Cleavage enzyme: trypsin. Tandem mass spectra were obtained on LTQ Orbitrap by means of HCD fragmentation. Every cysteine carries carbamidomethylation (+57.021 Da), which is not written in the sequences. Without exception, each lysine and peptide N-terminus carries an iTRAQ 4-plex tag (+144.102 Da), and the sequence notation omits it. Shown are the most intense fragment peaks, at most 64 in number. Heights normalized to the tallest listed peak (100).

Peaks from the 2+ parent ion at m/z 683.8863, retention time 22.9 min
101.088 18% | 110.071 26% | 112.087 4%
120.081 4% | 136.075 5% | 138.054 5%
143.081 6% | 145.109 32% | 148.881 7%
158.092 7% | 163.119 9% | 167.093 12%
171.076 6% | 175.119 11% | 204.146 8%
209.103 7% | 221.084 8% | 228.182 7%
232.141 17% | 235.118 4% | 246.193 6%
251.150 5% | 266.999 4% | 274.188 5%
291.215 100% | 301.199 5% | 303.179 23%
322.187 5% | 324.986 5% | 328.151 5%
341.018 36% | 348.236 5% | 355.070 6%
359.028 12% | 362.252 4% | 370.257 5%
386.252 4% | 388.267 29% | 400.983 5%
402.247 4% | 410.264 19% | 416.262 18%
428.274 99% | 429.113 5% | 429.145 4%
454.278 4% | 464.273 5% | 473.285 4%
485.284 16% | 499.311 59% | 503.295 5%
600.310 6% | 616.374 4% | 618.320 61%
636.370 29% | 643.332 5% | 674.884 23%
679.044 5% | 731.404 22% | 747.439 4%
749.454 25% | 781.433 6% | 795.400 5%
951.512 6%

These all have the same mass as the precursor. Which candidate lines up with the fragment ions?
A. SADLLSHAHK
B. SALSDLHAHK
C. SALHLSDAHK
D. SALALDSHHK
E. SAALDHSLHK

Which one? B, SALSDLHAHK. Matched b and y fragment ions: 7 for A, 12 for B, 7 for C, 6 for D and 4 for E.

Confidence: 99%
Peak labels: y1 291.215, y2 428.274, y3 499.311, y4 636.370, y5 749.454, y7 951.512, b1 232.141, b2 303.179, b3 416.262, b4 503.295, b5 618.320, b6 731.404, y1-NH3 274.188, y2-H2O 410.264, b4-H2O 485.284, b5-H2O 600.310, a1 204.146, a3 388.267, p-H2O++ 674.884, internal HA 209.103, internal LH 251.150, internal LHA 322.187, imm(H) 110.071, intact tag 145.109